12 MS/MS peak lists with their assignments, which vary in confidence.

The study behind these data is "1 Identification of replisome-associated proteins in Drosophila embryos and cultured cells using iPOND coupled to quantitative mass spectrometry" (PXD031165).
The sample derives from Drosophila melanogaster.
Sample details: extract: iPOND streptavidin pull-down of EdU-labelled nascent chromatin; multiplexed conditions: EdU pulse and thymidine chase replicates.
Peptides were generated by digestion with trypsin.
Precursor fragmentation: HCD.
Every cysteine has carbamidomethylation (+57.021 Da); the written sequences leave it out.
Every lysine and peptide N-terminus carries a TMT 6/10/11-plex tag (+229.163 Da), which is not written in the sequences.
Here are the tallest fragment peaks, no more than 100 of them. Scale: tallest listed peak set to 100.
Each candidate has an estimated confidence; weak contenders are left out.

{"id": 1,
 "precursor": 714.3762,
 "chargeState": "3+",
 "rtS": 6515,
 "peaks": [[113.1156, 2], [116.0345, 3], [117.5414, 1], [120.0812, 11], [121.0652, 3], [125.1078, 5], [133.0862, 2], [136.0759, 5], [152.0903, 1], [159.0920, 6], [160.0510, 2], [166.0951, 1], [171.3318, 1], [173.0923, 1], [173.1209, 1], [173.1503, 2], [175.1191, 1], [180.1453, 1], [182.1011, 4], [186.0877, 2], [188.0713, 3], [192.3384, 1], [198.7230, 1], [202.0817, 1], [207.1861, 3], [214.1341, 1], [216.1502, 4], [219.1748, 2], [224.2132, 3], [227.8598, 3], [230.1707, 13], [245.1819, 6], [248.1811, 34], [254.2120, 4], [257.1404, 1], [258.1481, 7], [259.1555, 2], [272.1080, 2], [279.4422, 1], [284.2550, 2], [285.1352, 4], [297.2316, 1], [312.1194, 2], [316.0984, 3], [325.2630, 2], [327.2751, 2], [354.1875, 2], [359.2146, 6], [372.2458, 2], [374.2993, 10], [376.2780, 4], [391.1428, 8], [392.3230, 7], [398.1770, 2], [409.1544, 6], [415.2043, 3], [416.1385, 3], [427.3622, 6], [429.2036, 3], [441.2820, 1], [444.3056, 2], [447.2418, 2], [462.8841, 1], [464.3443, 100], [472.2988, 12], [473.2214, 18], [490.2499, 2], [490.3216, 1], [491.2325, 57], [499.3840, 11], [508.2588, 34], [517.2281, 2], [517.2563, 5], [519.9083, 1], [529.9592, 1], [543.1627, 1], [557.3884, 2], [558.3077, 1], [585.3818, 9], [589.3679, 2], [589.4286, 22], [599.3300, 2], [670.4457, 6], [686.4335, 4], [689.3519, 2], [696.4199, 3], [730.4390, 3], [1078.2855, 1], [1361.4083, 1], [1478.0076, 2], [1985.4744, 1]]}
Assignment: no peptide assigned
Observed mass: 2140.107 Da

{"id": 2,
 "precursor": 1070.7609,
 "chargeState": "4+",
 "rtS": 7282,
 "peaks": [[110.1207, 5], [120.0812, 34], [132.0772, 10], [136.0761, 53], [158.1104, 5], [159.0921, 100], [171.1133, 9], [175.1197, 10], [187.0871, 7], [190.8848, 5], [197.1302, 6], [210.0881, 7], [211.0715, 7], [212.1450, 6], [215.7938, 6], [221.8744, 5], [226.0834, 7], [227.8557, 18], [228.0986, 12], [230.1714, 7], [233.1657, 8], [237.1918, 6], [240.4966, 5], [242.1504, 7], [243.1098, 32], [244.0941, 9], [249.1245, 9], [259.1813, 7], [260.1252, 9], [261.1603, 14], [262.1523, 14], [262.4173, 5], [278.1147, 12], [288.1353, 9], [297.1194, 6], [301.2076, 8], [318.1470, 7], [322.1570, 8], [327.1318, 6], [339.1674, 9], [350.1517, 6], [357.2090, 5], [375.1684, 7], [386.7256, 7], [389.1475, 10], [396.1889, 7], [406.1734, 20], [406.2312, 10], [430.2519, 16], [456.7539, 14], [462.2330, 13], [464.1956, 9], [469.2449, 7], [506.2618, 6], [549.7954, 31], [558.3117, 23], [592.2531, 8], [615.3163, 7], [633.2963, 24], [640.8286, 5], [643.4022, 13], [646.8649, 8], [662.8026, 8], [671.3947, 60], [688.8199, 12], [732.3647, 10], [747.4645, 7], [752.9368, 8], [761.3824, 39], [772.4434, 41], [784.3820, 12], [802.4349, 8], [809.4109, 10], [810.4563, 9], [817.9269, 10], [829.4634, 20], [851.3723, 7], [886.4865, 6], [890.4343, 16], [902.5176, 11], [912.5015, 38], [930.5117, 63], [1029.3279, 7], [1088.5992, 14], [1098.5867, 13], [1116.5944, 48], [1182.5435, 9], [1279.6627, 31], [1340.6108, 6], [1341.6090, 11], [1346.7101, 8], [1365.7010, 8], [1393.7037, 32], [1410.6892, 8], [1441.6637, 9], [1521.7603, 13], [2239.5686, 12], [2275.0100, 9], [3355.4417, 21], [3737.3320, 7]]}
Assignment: no peptide assigned
Observed mass: 4279.014 Da

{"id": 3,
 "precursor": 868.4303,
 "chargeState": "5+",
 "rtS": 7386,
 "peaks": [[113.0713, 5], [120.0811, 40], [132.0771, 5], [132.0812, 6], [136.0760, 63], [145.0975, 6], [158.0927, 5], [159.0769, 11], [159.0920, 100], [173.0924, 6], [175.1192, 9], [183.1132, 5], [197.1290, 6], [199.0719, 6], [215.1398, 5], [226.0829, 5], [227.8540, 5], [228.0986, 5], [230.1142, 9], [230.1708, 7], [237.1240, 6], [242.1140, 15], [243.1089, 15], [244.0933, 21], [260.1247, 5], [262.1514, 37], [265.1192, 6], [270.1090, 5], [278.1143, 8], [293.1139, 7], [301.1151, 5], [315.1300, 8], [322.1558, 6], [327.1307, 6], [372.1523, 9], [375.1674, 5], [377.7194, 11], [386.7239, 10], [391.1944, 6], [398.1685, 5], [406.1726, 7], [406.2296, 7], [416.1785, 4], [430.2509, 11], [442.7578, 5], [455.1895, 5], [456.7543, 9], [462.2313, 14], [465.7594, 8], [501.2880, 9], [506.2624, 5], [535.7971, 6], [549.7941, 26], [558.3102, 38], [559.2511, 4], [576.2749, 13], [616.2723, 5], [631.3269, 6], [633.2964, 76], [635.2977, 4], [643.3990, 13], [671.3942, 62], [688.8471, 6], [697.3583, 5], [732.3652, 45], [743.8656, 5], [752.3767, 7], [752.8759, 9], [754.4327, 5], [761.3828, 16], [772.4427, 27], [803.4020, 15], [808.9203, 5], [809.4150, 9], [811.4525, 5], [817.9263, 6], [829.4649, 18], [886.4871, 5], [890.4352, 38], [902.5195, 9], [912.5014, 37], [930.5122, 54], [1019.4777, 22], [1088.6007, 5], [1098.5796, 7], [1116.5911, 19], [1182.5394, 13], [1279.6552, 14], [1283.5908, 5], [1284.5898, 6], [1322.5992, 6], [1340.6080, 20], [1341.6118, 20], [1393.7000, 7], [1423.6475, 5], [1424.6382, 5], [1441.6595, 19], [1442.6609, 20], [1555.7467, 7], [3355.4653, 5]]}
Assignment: no peptide assigned
Observed mass: 4337.115 Da

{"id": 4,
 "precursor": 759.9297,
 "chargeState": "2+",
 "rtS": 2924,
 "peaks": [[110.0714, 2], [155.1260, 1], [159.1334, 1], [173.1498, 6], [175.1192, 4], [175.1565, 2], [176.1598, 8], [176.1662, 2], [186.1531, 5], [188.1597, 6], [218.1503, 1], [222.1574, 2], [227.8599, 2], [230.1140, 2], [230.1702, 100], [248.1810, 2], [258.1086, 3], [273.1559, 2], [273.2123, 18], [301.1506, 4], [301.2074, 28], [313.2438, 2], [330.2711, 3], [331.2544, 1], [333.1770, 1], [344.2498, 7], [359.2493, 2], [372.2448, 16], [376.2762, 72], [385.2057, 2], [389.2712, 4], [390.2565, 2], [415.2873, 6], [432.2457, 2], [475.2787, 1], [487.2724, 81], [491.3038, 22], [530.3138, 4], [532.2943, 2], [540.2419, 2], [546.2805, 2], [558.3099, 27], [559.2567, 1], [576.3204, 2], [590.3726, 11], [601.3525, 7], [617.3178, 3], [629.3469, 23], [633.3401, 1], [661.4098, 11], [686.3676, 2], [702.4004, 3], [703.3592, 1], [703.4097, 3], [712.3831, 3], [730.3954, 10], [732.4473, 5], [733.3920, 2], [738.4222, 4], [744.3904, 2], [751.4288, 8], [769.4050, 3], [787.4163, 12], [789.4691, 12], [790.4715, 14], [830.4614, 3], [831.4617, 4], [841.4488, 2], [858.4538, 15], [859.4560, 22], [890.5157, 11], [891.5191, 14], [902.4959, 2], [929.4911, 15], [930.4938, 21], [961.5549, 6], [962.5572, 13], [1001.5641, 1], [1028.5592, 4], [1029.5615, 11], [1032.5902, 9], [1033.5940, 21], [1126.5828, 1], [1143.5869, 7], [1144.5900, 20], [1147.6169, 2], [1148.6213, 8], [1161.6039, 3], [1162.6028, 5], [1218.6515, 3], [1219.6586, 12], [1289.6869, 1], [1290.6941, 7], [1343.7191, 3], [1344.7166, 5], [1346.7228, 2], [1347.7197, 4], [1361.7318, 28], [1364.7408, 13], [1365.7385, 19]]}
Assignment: unidentified
Observed mass: 1517.845 Da

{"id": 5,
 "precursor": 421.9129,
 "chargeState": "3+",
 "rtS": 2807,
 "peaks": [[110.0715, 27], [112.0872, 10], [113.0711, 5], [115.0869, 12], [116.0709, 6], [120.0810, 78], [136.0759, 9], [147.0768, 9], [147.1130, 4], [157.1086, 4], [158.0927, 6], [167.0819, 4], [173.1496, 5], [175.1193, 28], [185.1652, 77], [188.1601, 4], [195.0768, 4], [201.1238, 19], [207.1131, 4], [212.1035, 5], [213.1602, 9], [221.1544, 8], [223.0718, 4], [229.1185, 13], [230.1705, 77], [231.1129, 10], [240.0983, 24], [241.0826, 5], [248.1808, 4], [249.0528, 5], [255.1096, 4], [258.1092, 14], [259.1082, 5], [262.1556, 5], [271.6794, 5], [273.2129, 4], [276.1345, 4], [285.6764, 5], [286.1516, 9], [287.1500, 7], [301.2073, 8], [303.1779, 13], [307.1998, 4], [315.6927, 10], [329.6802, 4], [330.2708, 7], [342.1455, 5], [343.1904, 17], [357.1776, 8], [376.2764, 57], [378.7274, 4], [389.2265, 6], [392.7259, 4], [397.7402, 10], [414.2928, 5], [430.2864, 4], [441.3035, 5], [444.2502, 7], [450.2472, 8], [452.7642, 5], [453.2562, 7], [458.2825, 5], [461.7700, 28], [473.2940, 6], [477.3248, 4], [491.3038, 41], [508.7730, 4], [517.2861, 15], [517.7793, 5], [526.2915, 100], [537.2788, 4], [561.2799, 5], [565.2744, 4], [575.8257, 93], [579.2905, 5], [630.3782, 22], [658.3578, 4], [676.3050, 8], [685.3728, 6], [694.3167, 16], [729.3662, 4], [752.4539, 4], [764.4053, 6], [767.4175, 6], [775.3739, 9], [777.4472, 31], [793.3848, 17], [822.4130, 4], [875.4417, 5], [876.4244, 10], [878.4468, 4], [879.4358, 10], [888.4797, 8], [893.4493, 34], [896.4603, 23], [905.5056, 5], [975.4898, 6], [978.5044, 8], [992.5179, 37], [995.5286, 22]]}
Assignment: EALSALFQR
Estimated probability: 0.20
Runners-up: ALSTGNDK, probability 0.05
Another sequence also explains some of the peaks.
Observed mass: 1262.717 Da
Interpreted peaks (top candidate):
y1: 175.1193
y2: 303.1779
y3: 450.2472
y8: 905.5056
y8 2+: 453.2562
b4: 630.3782
y1-H2O: 157.1086
y1-NH3: 158.0927
y2-NH3: 286.1516
y8-NH3: 888.4797
y8-H2O 2+: 444.2502
immonium R-NH3: 112.0872
immonium F: 120.0810
cleaved tag: 230.1705

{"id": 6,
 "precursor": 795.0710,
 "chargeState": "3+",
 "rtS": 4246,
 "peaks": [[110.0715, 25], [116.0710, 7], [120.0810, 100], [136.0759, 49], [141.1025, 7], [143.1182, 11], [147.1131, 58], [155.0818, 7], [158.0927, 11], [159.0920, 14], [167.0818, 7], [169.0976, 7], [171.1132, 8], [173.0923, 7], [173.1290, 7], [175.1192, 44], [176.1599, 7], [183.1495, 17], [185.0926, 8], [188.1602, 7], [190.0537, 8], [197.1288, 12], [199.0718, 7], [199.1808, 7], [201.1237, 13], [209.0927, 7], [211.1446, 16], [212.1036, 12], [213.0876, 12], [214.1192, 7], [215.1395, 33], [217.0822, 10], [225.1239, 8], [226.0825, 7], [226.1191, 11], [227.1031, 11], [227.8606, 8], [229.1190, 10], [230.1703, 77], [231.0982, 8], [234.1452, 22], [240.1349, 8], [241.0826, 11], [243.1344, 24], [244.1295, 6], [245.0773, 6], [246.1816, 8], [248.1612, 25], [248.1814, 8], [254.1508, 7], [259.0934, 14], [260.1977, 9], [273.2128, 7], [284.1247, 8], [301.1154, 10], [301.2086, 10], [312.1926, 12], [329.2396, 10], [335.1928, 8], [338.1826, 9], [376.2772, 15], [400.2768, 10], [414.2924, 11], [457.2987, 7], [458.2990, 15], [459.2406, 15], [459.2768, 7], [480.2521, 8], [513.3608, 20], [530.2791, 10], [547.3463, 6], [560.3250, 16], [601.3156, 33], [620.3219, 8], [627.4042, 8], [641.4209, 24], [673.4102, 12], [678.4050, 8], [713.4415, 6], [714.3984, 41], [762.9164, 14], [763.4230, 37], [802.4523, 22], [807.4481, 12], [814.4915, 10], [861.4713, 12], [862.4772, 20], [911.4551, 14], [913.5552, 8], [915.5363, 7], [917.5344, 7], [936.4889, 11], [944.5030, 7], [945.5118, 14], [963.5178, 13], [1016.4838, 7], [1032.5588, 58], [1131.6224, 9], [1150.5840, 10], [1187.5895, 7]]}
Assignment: TQTIELSEGLDGELMAQYR
Estimated probability: 0.60
Runners-up: none close
Observed mass: 2382.191 Da
Interpreted peaks:
y1: 175.1192
y2: 338.1826
b2: 459.2768
b3: 560.3250
b4: 673.4102
b5: 802.4523
b6: 915.5363
y1-NH3: 158.0927
immonium Y: 136.0759
cleaved tag: 230.1703

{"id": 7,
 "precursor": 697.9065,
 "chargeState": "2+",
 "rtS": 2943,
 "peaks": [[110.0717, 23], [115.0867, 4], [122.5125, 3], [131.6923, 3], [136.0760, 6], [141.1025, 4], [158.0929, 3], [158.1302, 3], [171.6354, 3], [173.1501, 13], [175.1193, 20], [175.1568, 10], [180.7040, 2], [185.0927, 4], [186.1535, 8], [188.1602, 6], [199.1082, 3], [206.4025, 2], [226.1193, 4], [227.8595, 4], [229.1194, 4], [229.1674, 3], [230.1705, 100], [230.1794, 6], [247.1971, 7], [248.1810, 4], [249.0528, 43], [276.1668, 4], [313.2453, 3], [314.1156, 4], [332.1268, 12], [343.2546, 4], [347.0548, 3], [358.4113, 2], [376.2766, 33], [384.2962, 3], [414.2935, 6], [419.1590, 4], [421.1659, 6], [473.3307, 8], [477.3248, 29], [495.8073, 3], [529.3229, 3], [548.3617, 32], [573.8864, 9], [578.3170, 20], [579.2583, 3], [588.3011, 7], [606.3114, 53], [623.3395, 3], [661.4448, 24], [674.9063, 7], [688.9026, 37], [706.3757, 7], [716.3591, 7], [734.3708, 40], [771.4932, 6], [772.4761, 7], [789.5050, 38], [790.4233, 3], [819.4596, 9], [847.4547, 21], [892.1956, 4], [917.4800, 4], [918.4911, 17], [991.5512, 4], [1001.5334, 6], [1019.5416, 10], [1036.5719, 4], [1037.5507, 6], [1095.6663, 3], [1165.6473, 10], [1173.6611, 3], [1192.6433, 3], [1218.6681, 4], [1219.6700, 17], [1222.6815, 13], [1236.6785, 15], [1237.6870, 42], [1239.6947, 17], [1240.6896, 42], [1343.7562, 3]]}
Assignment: LAGDFNATK
Estimated probability: 0.50
Runners-up: none close
Observed mass: 1393.798 Da
Interpreted peaks:
y1: 376.2766
y2: 477.3248
y3: 548.3617
b1: 343.2546
b2: 414.2935
b6: 847.4547
b7: 918.4911
b8: 1019.5416
b8-H2O: 1001.5334
a6: 819.4596
precursor-H2O 2+: 688.9026
cleaved tag: 230.1705

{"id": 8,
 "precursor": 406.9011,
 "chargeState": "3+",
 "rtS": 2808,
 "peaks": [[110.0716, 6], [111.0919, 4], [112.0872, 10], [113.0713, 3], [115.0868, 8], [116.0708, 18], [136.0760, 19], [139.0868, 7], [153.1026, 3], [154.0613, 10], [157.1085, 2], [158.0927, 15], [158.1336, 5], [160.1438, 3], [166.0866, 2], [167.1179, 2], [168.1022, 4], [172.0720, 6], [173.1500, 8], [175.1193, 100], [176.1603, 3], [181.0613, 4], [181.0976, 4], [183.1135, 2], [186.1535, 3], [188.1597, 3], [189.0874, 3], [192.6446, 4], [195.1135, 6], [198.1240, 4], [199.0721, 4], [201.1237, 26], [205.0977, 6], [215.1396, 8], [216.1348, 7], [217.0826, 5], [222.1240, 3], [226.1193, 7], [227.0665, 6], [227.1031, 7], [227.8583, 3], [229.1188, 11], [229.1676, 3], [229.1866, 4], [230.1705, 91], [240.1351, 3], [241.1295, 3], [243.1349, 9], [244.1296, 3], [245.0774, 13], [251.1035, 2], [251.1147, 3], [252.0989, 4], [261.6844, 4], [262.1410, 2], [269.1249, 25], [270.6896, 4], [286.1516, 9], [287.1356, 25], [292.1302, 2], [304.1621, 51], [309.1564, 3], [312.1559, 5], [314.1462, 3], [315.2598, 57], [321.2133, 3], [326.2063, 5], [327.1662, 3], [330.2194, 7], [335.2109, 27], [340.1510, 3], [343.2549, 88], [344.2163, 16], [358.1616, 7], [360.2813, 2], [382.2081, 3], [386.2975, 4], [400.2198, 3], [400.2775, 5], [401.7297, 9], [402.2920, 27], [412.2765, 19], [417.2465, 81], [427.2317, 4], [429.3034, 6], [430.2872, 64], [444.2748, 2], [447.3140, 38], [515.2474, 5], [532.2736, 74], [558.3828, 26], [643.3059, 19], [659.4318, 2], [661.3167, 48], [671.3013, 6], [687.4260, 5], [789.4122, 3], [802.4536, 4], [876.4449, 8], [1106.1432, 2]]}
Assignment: SLDISGIER
Estimated probability: 0.30
Runners-up: none close
Observed mass: 1217.681 Da
Interpreted peaks:
y1: 175.1193
y2: 304.1621
y3: 417.2465
y7: 789.4122
b2: 430.2872
b6: 802.4536
y1-H2O: 157.1085
y1-NH3: 158.0927
y2-H2O: 286.1516
y2-NH3: 287.1356
y3-NH3: 400.2198
b2-H2O: 412.2765
a2: 402.2920
immonium R-NH3: 112.0872
cleaved tag: 230.1705

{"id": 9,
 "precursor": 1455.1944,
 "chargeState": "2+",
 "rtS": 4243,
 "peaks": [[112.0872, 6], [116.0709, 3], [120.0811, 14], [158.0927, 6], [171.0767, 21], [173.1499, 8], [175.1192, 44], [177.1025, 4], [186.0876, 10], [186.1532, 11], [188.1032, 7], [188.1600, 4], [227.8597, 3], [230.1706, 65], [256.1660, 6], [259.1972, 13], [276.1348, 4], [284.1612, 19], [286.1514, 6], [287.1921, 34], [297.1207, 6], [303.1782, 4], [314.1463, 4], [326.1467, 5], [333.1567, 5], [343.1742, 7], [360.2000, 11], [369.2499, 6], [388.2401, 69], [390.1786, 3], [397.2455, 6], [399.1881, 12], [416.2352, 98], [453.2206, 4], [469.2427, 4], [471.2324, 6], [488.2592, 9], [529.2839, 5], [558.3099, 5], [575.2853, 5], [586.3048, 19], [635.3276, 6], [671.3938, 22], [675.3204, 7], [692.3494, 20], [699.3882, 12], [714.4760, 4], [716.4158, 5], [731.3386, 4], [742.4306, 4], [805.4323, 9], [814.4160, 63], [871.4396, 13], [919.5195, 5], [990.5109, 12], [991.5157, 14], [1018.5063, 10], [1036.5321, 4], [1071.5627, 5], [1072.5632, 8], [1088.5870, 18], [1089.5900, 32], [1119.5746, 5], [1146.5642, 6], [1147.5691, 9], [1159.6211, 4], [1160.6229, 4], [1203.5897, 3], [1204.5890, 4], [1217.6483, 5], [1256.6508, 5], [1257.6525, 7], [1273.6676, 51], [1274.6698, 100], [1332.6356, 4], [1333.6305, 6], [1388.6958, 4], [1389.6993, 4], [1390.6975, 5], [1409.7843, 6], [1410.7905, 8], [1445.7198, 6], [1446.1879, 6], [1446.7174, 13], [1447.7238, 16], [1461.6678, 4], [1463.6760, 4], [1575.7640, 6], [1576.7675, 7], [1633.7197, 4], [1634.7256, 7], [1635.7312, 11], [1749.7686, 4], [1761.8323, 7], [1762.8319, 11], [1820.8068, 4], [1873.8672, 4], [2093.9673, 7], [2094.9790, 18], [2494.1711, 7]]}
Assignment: no peptide assigned
Observed mass: 2908.374 Da

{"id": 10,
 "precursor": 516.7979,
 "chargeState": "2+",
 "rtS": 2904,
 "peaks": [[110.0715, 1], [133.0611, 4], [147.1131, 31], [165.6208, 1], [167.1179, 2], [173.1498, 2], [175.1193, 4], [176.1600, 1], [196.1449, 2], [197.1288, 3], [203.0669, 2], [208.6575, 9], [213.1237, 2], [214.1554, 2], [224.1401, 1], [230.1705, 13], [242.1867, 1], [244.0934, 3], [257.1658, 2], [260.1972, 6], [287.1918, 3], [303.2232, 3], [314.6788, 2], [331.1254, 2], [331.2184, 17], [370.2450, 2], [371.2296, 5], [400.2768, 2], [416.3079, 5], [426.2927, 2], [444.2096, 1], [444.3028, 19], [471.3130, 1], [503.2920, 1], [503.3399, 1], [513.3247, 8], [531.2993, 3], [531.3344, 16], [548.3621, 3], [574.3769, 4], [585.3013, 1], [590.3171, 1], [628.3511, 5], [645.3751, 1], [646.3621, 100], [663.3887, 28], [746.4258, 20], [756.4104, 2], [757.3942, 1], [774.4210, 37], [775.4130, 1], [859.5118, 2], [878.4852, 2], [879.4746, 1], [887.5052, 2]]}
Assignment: unidentified
Observed mass: 1031.581 Da

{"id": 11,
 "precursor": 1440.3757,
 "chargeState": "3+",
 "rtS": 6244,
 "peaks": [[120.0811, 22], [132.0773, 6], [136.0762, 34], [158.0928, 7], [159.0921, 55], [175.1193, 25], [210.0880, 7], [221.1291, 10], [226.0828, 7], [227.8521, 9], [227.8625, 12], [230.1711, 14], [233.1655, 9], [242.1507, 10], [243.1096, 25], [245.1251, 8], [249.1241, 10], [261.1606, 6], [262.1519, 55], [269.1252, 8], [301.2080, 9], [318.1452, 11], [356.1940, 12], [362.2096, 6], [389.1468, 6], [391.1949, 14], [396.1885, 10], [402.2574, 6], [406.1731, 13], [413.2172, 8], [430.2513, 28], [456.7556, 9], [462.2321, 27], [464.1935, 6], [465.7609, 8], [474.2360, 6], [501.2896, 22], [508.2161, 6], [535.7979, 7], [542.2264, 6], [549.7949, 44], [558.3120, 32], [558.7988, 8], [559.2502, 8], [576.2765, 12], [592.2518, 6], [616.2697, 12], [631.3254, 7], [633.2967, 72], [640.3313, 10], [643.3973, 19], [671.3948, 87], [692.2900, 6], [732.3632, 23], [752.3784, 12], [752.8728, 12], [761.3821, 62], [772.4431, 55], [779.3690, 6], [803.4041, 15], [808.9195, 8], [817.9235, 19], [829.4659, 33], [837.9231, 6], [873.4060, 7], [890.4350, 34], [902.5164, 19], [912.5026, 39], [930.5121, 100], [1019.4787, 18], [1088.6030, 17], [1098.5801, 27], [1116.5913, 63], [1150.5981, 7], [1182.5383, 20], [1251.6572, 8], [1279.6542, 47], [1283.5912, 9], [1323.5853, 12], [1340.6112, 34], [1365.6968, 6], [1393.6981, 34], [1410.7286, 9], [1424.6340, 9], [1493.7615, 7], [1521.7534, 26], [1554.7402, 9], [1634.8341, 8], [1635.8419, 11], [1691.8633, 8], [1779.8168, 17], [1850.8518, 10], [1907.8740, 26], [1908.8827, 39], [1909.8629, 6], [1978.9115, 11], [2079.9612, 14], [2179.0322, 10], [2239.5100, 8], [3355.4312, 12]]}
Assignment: unknown
Observed mass: 4318.105 Da

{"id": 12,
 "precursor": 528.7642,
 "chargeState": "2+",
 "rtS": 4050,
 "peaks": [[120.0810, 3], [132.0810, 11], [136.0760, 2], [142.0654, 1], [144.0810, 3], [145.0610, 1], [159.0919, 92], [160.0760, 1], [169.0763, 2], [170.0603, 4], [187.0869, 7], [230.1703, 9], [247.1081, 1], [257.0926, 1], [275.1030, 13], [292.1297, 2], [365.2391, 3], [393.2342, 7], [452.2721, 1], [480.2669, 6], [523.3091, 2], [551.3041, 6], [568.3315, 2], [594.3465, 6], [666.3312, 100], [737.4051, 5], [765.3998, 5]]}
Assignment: YSADVWS
Estimated probability: 0.65
Runners-up: none close
Observed mass: 1055.514 Da
Interpreted peaks:
y2: 292.1297
b1: 393.2342
b2: 480.2669
b3: 551.3041
b4: 666.3312
b5: 765.3998
a1: 365.2391
a2: 452.2721
a3: 523.3091
a5: 737.4051
immonium Y: 136.0760
immonium W: 159.0919
cleaved tag: 230.1703